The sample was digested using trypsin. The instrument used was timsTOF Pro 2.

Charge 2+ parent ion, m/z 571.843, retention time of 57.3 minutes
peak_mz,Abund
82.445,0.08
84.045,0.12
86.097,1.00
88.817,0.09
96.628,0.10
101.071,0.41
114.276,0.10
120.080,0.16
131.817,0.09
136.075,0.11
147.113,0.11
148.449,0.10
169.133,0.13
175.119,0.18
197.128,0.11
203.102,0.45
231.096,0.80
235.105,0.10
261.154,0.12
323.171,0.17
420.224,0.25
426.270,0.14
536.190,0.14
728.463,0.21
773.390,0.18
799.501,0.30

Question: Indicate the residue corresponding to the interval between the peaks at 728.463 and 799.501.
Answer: Between the peaks lies a gap of 71.038, matching alanine (A), for which the residue mass is 71.037.

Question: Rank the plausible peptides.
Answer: TELALQLINK (almost certain)

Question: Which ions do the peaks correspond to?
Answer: {"86.097": "Imm-L/I", "231.096": "b2", "203.102": "a2", "101.071": "Imm-Q", "799.501": "y7", "728.463": "y6", "426.270": "internal LALQ", "261.154": "y2", "84.045": "Imm-E-18", "147.113": "y1"}